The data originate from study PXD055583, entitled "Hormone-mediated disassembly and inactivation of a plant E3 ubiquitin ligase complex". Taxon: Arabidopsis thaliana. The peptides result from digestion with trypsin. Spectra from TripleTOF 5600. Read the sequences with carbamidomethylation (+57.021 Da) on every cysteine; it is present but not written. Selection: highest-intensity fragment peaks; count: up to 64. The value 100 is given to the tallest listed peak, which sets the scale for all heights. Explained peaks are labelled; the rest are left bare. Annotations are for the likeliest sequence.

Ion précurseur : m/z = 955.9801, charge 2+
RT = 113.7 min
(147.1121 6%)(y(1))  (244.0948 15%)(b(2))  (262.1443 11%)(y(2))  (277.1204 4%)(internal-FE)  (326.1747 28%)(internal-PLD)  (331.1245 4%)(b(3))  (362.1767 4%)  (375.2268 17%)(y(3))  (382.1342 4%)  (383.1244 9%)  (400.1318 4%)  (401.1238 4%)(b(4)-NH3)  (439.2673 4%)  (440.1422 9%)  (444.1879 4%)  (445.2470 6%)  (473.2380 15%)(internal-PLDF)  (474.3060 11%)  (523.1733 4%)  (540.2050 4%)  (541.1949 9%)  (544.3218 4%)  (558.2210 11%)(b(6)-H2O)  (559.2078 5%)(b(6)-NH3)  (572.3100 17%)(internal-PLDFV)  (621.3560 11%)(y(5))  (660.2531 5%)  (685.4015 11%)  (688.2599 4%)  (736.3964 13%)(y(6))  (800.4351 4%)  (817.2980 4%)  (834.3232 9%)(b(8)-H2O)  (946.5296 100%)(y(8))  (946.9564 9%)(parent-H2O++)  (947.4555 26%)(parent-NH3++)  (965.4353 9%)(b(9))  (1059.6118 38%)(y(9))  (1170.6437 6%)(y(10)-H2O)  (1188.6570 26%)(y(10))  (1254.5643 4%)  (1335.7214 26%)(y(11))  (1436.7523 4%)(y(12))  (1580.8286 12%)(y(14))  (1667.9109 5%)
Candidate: QDSSGTFELPLDFVIDK 99%
Chemical formula: C86H131N19O30
Calculated monoisotopic mass: 1909.9309 Da
Bond coverage: 12 of 16
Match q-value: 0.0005
Residues the ladder does not order: Q1-D2, S4-G5, P10-L11, F13-V14